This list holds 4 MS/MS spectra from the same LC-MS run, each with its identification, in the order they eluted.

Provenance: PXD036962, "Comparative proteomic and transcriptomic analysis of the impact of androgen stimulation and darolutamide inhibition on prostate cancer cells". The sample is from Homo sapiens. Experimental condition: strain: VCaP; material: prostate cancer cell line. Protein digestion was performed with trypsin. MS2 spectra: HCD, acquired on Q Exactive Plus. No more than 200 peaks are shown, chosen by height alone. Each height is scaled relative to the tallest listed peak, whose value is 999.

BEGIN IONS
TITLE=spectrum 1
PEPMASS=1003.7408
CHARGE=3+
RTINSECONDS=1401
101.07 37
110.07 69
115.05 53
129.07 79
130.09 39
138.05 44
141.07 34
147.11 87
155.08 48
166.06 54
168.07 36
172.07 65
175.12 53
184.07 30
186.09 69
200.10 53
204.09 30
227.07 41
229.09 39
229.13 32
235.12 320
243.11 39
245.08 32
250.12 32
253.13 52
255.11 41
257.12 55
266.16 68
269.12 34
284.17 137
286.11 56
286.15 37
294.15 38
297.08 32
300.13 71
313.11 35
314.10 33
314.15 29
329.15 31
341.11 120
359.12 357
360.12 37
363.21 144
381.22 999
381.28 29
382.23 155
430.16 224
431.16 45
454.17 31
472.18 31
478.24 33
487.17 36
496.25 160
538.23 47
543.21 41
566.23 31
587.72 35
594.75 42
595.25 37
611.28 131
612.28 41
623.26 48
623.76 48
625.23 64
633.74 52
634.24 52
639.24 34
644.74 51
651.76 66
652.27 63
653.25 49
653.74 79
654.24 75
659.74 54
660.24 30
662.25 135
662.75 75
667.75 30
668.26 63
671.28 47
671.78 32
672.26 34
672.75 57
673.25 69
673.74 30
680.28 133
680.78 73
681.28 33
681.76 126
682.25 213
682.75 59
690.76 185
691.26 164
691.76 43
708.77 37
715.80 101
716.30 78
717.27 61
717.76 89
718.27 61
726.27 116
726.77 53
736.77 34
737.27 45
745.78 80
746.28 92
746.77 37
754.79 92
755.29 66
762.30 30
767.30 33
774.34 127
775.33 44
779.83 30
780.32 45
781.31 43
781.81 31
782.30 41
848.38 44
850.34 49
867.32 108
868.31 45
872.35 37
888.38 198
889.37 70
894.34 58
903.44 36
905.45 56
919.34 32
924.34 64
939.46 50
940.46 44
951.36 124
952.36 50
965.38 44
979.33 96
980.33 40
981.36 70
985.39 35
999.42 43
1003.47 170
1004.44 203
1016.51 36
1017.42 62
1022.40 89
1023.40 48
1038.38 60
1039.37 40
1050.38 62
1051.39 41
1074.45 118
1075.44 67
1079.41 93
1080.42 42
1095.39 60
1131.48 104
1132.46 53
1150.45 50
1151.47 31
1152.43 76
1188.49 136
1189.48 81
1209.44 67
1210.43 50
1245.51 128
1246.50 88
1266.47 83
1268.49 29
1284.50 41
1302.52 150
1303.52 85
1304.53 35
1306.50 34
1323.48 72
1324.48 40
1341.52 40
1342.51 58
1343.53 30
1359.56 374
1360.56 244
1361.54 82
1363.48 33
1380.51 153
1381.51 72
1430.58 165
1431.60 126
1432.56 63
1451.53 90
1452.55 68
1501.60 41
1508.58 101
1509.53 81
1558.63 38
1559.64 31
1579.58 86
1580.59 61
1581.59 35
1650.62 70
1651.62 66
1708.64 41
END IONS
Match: [Formyl]-TDNAGDQHGGGGGGGGGAGAAGGGGGGENYDDPHK
Estimated probability: 0.90
Theoretical neutral mass: 3008.1902 Da | Source protein: Heterogeneous nuclear ribonucleoprotein L (HNRNPL, P14866) | Measured neutral mass: 3008.201 Da | Residues the ladder does not order: T1-D2, D6-H8
Assignments:
ion	m/z
Q immonium	101.07
H immonium	110.07
internal GG	115.05
internal AG	129.07
y1-NH3	130.09
y1	147.11
internal GGG	172.07
internal NA	186.09
internal AGA	200.10
b2-H2O	227.07
internal GGGG	229.09
internal PH	235.12
internal NAG	243.11
b2	245.08
internal GAGA	257.12
y2-H2O	266.16
y2	284.17
b3-H2O	341.11
b3	359.12
y3-H2O	363.21
y3	381.22
y3 M+1	382.23
b4	430.16
b4 M+1	431.16
y4-H2O	478.24
b5	487.17
y4	496.25
y10^2	566.23
y11^2	594.75
y11^2 M+1	595.25
y5	611.28
y5 M+1	612.28
y12^2	623.26
y12^2 M+1	623.76
b15-NH3^2	625.23
b15^2	633.74
b15^2 M+1	634.24
y13^2	651.76
b16-H2O^2	653.25
b16-NH3^2	653.74
b16-NH3^2 M+1	654.24
b16^2	662.25
b16^2 M+1	662.75
y14-H2O^2	671.28
y14-H2O^2 M+1	671.78
y14^2	680.28
y14^2 M+1	680.78
y14^2 M+2	681.28
b17-H2O^2	681.76
b17-NH3^2	682.25
b17-NH3^2 M+1	682.75
b17^2	690.76
b17^2 M+1	691.26
b17^2 M+2	691.76
y15^2	715.80
b18-H2O^2	717.27
b18-NH3^2	717.76
b18^2	726.27
b18^2 M+1	726.77
b19-H2O^2	745.78
b19-NH3^2	746.28
b19-NH3^2 M+1	746.77
b19^2	754.79
b19^2 M+1	755.29
y6	774.34
y17^2	779.83
b8	867.32
y20^2	872.35
y7	888.38
b9	924.34
b10	981.36
y8-H2O	999.42
y8	1017.42
b11	1038.38
y9	1074.45
b12	1095.39
y10	1131.48
b13	1152.43
y11	1188.49
y11 M+1	1189.48
b14	1209.44
y12	1245.51
y12 M+1	1246.50
b15	1266.47
y13-H2O	1284.50
y13	1302.52
y13 M+1	1303.52
y13 M+2	1304.53
b32-NH3^2	1306.50
b16	1323.48
b16 M+1	1324.48
y14-H2O	1341.52
y14-NH3	1342.51
y14-NH3 M+1	1343.53
y14	1359.56
y14 M+1	1360.56
b17-NH3	1363.48
b17	1380.51
b17 M+1	1381.51
y15	1430.58
y34-H2O^2	1431.60
b18	1451.53
b18 M+1	1452.55
y16	1501.60
b19	1508.58
y17	1558.63
y17 M+1	1559.64
b20	1579.58
b20 M+1	1580.59
b20 M+2	1581.59
b21	1650.62
b21 M+1	1651.62

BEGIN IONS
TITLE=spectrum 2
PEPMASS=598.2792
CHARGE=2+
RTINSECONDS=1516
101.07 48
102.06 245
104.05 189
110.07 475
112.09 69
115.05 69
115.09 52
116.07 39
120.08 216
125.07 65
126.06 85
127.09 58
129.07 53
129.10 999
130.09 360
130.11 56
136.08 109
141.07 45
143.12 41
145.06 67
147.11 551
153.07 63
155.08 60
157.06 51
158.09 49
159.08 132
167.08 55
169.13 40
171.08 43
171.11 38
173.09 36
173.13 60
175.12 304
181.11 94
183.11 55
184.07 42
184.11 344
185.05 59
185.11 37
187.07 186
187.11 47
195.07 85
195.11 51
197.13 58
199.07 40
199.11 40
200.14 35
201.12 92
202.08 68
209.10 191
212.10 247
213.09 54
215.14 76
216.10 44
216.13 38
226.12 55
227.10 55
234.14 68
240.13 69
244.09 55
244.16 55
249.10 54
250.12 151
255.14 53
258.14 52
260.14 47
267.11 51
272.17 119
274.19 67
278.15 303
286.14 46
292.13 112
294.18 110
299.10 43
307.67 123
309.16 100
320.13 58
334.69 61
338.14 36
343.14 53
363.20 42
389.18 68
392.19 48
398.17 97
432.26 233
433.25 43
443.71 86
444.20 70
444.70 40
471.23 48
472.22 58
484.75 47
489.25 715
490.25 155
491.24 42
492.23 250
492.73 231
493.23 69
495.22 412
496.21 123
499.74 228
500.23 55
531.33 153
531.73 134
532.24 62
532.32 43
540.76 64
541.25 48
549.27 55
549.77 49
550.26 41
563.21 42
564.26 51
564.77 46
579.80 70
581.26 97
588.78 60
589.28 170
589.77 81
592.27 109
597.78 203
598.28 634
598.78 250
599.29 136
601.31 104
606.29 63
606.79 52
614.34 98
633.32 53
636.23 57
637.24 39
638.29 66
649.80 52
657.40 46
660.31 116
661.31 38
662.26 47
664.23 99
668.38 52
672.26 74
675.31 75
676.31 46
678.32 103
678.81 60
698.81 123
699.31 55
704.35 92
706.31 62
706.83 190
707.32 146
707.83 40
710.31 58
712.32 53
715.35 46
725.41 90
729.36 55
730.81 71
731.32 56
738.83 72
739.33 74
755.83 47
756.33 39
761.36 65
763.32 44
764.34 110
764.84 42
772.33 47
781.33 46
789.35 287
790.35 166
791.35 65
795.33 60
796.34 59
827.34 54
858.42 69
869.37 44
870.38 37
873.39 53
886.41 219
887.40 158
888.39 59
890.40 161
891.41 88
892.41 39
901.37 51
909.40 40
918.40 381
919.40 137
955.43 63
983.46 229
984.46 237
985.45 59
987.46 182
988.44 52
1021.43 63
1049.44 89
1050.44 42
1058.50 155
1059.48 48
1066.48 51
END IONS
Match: NPPPNADPNMK picked at isotope +1
Estimated probability: 0.90
Theoretical neutral mass: 1193.5499 Da | Source protein: Far upstream element-binding protein 1 (FUBP1, Q96AE4) | Measured neutral mass: 1194.544 Da (M+1 peak) | Residues the ladder does not order: A6-D7
Assignments:
ion	m/z
M immonium	104.05
y1-H2O	129.10
y1-NH3	130.09
y1-H2O M+1	130.11
y1	147.11
a2	184.11
a2 M+1	185.11
b2-NH3	195.07
b2	212.10
y2-H2O	260.14
y2	278.15
b3-NH3	292.13
b3	309.16
internal PNM	343.14
b4-NH3	389.18
y3	392.19
internal PNAD	398.17
y8^2	443.71
y8^2 M+1	444.20
y8^2 M+2	444.70
y4-NH3	472.22
y4	489.25
y4 M+1	490.25
y9^2	492.23
y9^2 M+1	492.73
y9^2 M+2	493.23
internal PPNAD	495.22
y10^2	540.76
precursor-H2O^2	588.78
precursor-H2O^2 M+1	589.28
internal PPPNAD	592.27
precursor^2	597.78
precursor^2 M+1	598.28
precursor^2 M+2	598.78
y6	675.31
y6 M+1	676.31
a7	678.32
b7	706.31
b7 M+1	707.32
y7-NH3	772.33
y7	789.35
y7 M+1	790.35
y7 M+2	791.35
y8	886.41
y8 M+1	887.40
y9	983.46
y9 M+1	984.46

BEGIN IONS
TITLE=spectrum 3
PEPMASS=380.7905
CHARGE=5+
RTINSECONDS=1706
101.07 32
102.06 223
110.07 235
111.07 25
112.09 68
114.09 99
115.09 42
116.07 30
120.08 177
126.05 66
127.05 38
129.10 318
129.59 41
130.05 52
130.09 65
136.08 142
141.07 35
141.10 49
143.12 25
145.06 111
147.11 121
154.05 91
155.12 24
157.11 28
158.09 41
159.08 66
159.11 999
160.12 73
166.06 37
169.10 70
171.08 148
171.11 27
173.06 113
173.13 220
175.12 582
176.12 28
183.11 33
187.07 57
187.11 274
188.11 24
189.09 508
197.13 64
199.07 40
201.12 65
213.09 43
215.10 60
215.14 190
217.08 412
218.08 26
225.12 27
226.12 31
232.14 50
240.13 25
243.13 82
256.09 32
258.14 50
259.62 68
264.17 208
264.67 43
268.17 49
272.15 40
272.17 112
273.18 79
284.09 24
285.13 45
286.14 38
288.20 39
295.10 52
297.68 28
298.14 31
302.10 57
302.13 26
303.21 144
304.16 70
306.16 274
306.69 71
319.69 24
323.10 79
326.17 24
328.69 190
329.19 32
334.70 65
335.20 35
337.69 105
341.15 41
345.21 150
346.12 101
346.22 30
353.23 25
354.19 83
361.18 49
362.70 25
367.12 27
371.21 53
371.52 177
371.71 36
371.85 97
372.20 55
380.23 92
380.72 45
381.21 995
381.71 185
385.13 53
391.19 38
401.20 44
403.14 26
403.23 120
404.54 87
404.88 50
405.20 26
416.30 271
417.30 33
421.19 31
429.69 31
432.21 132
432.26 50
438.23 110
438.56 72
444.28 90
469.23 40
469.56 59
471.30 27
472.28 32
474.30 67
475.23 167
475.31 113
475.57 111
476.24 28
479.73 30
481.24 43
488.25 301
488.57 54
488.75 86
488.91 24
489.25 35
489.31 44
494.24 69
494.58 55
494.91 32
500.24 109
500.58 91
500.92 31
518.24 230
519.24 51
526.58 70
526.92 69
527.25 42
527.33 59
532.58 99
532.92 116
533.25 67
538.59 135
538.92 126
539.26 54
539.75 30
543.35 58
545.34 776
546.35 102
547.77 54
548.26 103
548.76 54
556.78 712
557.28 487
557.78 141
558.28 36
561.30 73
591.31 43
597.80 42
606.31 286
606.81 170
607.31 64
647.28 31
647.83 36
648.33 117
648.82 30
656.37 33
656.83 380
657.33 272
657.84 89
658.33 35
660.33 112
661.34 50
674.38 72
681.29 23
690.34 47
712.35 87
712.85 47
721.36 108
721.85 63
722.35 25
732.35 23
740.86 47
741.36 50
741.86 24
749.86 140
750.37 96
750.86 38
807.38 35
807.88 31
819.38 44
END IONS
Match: VSVN[Deamidated]GETVHREEEKER picked at isotope +1
Estimated probability: 0.90
Theoretical neutral mass: 1897.9130 Da | Source protein: LIM and calponin homology domains-containing protein 1 (LIMCH1, Q9UPQ0) | Measured neutral mass: 1898.916 Da (M+1 peak) | Residues the ladder does not order: V1-S2, E13-K14
Assignments:
ion	m/z
E immonium	102.06
H immonium	110.07
H immonium M+1	111.07
R-NH3 immonium	112.09
internal N[Deamidated]G-CO	145.06
y1-H2O	157.11
y1-NH3	158.09
internal GE-CO	159.08
a2	159.11
a2 M+1	160.12
b2-H2O	169.10
internal N[Deamidated]G	173.06
internal TV-CO	173.13
y1	175.12
y1 M+1	176.12
internal TV-H2O	183.11
internal GE	187.07
b2	187.11
b2 M+1	188.11
internal TV	201.12
internal VN[Deamidated]	215.10
internal EK-H2O	240.13
internal EK	258.14
b3-H2O	268.17
y4-H2O^2	272.15
internal N[Deamidated]GE-H2O	284.09
internal N[Deamidated]GE	302.10
internal SVN[Deamidated]	302.13
y2	304.16
y8^3	371.52
y8^3 M+1	371.85
b4	401.20
internal N[Deamidated]GET	403.14
y9^3	404.54
y9^3 M+1	404.88
y10^3	438.23
y10^3 M+1	438.56
y7-NH3^2	479.73
y11^3	481.24
y7^2	488.25
y7^2 M+1	488.75
y7^2 M+2	489.25
y12^3	500.24
y12^3 M+1	500.58
y12^3 M+2	500.92
y13^3	538.59
y13^3 M+1	538.92
y13^3 M+2	539.26
y8-H2O^2	547.77
y8-NH3^2	548.26
y8-NH3^2 M+1	548.76
y8^2	556.78
y8^2 M+1	557.28
y8^2 M+2	557.78
y8^2 M+3	558.28
y4	561.30
y9-NH3^2	597.80
y9^2	606.31
y9^2 M+1	606.81
y9^2 M+2	607.31
y10-H2O^2	647.83
y10-H2O^2 M+1	648.33
y10^2	656.83
y10^2 M+1	657.33
y10^2 M+2	657.84
y10^2 M+3	658.33
y5	690.34
y11-H2O^2	712.35
y11-H2O^2 M+1	712.85
y11^2	721.36
y11^2 M+1	721.85
y11^2 M+2	722.35
y12-H2O^2	740.86
y12-NH3^2	741.36
y12-NH3^2 M+1	741.86
y12^2	749.86
y12^2 M+1	750.37
y12^2 M+2	750.86
y13^2	807.38
y13^2 M+1	807.88
y6	819.38

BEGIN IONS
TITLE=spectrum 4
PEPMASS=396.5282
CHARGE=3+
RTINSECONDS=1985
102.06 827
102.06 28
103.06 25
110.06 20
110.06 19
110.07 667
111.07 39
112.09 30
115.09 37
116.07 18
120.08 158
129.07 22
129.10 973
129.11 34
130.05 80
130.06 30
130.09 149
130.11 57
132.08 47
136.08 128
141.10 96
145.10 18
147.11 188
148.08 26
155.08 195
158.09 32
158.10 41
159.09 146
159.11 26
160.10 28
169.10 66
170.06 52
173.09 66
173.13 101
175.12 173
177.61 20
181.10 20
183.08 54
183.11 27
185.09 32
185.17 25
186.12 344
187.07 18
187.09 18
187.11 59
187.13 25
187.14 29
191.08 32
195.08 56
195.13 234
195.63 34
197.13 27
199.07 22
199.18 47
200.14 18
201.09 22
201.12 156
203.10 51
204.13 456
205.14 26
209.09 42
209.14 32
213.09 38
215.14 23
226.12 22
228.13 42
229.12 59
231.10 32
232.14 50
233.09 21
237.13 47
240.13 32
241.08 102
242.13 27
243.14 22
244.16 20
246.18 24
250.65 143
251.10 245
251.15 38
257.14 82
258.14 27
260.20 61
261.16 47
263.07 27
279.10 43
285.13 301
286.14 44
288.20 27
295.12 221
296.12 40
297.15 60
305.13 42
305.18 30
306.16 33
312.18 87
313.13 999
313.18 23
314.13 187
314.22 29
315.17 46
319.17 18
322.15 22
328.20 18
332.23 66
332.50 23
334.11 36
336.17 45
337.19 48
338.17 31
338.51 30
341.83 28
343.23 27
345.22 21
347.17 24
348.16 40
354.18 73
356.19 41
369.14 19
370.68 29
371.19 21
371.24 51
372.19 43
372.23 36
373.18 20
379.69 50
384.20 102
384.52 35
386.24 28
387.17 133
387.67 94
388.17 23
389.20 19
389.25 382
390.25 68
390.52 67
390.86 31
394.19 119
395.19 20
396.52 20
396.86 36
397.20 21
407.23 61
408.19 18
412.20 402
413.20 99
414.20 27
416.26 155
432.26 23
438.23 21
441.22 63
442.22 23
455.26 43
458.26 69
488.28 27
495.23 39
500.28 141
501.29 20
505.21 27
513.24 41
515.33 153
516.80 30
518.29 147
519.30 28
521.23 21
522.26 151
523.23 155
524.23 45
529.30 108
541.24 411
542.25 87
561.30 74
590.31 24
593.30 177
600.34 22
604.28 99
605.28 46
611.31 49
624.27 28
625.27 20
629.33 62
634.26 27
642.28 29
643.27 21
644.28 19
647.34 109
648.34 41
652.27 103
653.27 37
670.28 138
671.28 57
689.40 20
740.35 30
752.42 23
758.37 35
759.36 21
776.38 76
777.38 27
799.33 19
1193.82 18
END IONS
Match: [Formyl]-FHVEEEGKGK
Estimated probability: 0.90
Theoretical neutral mass: 1186.5619 Da | Source protein: Phosphoglycerate kinase 1 (PGK1, P00558) | Measured neutral mass: 1186.563 Da | Residues the ladder does not order: none
Assignments:
ion	m/z
E immonium	102.06
E immonium M+1	103.06
H immonium	110.07
H immonium M+1	111.07
F immonium	120.08
y1-H2O	129.10
y1-NH3	130.09
y1	147.11
a1	148.08
y3-NH3^2	158.10
y2-H2O	186.12
internal EG	187.07
y2-NH3	187.11
y4^2	195.13
y4^2 M+1	195.63
internal VE-CO	201.12
y2	204.13
y2 M+1	205.14
internal HV-CO	209.14
internal VE	229.12
internal HV	237.13
internal GKG	243.14
y5-H2O^2	250.65
y5-H2O^2 M+1	251.15
a2	285.13
a2 M+1	286.14
b2-H2O	295.12
b2-H2O M+1	296.12
b2	313.13
b2 M+1	314.13
y3-H2O	314.22
y6-H2O^2	315.17
y3	332.23
y9^3	338.17
y9^3 M+1	338.51
y4-H2O	371.24
internal EGKG	372.19
y4-NH3	372.23
y7-H2O^2	379.69
a3	384.20
y4	389.25
y4 M+1	390.25
precursor-H2O^3	390.52
precursor-H2O^3 M+1	390.86
b3-H2O	394.19
b3-H2O M+1	395.19
precursor^3	396.52
b3	412.20
b3 M+1	413.20
b3 M+2	414.20
y8^2	438.23
y5-H2O	500.28
y5-H2O M+1	501.29
a4	513.24
y5	518.29
y5 M+1	519.30
b9^2	521.23
b4-H2O	523.23
b4-H2O M+1	524.23
b4	541.24
b4 M+1	542.25
y6-H2O	629.33
a5	642.28
y6	647.34
y6 M+1	648.34
b5-H2O	652.27
b5-H2O M+1	653.27
b5	670.28
b5 M+1	671.28
y7-H2O	758.37
y7-H2O M+1	759.36
y7	776.38
y7 M+1	777.38
b6	799.33